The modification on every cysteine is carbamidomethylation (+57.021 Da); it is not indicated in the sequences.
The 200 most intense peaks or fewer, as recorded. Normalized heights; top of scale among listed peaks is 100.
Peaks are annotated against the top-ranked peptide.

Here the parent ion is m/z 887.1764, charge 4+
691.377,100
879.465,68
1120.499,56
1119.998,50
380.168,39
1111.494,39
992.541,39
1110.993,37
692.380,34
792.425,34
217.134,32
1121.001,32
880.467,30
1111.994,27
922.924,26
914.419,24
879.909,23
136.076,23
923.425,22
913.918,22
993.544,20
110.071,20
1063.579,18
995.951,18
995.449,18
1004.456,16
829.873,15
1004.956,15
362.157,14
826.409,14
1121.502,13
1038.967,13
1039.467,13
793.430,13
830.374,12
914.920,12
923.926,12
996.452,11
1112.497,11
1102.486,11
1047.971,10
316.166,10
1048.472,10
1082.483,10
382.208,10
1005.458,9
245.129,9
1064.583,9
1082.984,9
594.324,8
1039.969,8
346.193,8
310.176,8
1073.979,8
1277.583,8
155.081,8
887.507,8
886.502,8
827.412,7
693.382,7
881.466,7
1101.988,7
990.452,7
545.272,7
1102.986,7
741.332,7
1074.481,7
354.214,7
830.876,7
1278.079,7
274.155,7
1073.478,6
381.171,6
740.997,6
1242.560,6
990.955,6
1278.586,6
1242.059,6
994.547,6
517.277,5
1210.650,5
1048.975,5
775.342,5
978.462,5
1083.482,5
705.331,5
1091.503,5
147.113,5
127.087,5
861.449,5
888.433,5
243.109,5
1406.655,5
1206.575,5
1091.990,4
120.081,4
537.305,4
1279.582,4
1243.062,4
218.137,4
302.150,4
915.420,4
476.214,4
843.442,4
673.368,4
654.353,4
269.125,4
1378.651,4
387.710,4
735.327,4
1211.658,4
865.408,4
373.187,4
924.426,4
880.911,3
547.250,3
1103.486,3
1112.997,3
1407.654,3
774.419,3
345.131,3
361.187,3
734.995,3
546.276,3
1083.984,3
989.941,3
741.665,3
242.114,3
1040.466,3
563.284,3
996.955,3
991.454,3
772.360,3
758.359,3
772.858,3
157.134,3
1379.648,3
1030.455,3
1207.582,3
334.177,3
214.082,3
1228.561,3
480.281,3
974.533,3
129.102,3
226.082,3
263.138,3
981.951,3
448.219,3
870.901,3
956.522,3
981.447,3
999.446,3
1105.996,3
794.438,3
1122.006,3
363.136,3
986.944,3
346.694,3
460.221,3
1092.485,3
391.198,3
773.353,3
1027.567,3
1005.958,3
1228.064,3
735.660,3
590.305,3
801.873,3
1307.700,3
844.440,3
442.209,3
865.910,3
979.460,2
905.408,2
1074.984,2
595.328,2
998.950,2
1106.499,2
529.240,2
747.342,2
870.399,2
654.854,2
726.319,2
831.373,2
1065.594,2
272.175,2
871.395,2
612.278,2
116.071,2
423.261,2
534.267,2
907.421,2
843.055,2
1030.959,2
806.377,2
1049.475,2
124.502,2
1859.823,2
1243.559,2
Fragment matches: y7 (691.377), y9 (879.465), b21++ iso1 (1120.499), b21++ (1119.998), b3 (380.168), b21-H2O++ iso1 (1111.494), y10 (992.541), b21-H2O++ (1110.993), y7 iso1 (692.380), y8 (792.425), int PF-CO (217.134), b21++ iso2 (1121.001), y9 iso1 (880.467), b21-H2O++ iso2 (1111.994), b17++ (922.924), b17-H2O++ iso1 (914.419), imm Y (136.076), b17++ iso1 (923.425), b17-H2O++ (913.918), y10 iso1 (993.544), imm H (110.071), y11 (1063.579), b18-H2O++ iso1 (995.951), b18-H2O++ (995.449), b18++ (1004.456), b15++ (829.873), b18++ iso1 (1004.956), b3-H2O (362.157), b21++ iso3 (1121.502), b19-H2O++ (1038.967), b19-H2O++ iso1 (1039.467), y8 iso1 (793.430), b15++ iso1 (830.374), b17-H2O++ iso2 (914.920), b17++ iso2 (923.926), b18-H2O++ iso2 (996.452), b21-H2O++ iso3 (1112.497), b19++ (1047.971), int PFA (316.166), b19++ iso1 (1048.472), b20-H2O++ (1082.483), int PGGGL (382.208), b18++ iso2 (1005.458), int PF (245.129), y11 iso1 (1064.583), b20-H2O++ iso1 (1082.984), y6 (594.324), b19-H2O++ iso2 (1039.969), y7++ (346.193), y2 (310.176), b24++ (1277.583), int GP (155.081), y7 iso2 (693.382), y9 iso2 (881.466), int PGGGLY (545.272), b15++ iso2 (830.876), b24++ iso1 (1278.079), b3 iso1 (381.171), b23++ iso1 (1242.560), b24++ iso2 (1278.586), b23++ (1242.059), y10 iso2 (994.547), y12 (1210.650), b19++ iso2 (1048.975), b9 (978.462), b20-H2O++ iso2 (1083.482), b6 (705.331), y1 (147.113), int GP-CO (127.087), y9-H2O (861.449), b2 (243.109), b13 (1406.655), b11 (1206.575), imm F (120.081), y5 (537.305), b23++ iso2 (1243.062), int PF-CO iso1 (218.137), int GPF (302.150), b17-H2O++ iso3 (915.420), y13++ (654.353), int PGGG (269.125), a13 (1378.651), y8-H2O++ (387.710), y12 iso1 (1211.658), int GPFA (373.187), b17++ iso3 (924.426), b13 iso1 (1407.654), y8-H2O (774.419), int PGGGLY iso1 (546.276), b20-H2O++ iso3 (1083.984), int SGP (242.114), b19-H2O++ iso3 (1040.466), b18-H2O++ iso3 (996.955), b14++ (772.360), b14++ iso1 (772.858), a13 iso1 (1379.648), b11 iso1 (1207.582), int GLY (334.177), y24++ iso1 (1228.561), y4 (480.281), y10-H2O (974.533), y1-H2O (129.102), b2-NH3 (226.082), b16-NH3++ (870.901), y8 iso2 (794.438), y7++ iso1 (346.694), int GGLY (391.198), b18++ iso3 (1005.958), y24++ (1228.064), b5 (590.305), y13 (1307.700), b9 iso1 (979.460), y6 iso1 (595.328), b16-H2O++ (870.399), y13++ iso1 (654.854), b15++ iso3 (831.373), y11 iso2 (1065.594), b16-NH3++ iso1 (871.395), y3 (423.261), b8 (907.421), b7 (806.377), b19++ iso3 (1049.475), b23++ iso3 (1243.559)
Rank 1: NQHPIDTTALDAEHDVSYSSGPFALSTPGGGLYK
Estimated confidence: almost certain
Modifications: none
Theoretical neutral mass: 3544.6747 Da
Precursor error: +0.5 ppm
Matched intensity: 81%
From protein: Aminomethyl transferase family protein (GQ588_06410, A0A857DG85)
Position in protein: 7-40
Protein's organism: Dehalobacter restrictus
Observed mass: 3544.676 Da

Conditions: The sample comes from Dehalobacter restrictus. Enzyme used for proteolysis: trypsin. How were the spectra acquired? On Orbitrap Exploris 480, using HCD.